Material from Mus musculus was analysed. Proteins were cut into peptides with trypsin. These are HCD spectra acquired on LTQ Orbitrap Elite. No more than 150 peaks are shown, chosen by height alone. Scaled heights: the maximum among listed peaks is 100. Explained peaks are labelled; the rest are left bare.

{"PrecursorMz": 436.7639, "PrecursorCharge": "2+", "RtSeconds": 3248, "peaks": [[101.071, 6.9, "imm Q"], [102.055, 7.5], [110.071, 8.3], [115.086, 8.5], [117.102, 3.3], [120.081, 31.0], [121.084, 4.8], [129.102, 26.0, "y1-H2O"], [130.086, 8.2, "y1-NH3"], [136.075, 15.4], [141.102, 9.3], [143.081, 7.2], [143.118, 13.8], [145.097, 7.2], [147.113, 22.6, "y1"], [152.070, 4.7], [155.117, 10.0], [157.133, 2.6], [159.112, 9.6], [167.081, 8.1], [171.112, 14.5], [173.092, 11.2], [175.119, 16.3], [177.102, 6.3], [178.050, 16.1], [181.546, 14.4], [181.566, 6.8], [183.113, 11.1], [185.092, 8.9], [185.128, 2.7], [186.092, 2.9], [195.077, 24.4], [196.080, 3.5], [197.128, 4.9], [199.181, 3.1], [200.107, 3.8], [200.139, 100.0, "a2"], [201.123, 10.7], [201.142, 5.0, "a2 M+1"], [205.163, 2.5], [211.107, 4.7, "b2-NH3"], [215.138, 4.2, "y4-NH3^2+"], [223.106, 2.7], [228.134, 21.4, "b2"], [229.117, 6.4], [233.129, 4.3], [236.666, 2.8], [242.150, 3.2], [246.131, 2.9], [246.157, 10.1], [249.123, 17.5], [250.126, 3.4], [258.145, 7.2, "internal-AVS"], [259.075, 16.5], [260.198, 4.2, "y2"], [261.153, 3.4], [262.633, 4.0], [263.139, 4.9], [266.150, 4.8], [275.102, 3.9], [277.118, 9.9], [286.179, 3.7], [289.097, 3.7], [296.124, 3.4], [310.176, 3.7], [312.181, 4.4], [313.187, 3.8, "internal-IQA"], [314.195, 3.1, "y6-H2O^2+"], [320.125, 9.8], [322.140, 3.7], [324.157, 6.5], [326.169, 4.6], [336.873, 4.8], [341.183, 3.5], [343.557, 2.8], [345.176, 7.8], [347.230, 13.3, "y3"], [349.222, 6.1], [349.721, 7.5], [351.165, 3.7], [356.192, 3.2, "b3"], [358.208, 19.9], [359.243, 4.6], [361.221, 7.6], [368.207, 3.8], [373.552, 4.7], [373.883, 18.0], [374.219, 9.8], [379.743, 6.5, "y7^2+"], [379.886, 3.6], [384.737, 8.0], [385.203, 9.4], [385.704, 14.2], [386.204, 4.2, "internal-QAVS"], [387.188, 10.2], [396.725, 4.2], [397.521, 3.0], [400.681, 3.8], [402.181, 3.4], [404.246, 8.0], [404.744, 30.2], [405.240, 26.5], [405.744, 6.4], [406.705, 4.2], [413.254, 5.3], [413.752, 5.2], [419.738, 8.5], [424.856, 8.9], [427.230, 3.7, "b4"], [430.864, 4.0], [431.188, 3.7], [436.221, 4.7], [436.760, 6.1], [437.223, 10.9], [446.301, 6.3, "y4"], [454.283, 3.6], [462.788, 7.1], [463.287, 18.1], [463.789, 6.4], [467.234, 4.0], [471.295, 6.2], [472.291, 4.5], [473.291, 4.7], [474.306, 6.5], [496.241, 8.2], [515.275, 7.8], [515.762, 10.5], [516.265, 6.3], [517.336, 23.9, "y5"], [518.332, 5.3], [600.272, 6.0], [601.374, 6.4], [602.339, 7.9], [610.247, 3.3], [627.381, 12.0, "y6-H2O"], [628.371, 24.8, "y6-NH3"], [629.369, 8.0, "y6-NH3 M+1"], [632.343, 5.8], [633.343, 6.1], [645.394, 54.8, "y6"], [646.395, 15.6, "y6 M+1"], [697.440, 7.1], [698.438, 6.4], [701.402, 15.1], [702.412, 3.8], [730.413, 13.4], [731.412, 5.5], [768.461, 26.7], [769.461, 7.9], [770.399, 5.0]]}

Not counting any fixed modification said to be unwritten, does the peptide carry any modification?
No, none to report.

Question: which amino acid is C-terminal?
Lysine, symbol K.

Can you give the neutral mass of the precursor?
(m/z − 1.00728) × 2 = 871.513 Da.

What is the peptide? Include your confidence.
NIQAVSLK - 0.99

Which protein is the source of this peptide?
Charged multivesicular body protein 2a (Chmp2a, Q9DB34), residues 82 to 89.

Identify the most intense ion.
The signal at m/z 200.139 is annotated a2: the first 2 residues (NI), charge 1+, minus CO.

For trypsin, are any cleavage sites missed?
No missed cleavages.

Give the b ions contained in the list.
b2, b3 and b4.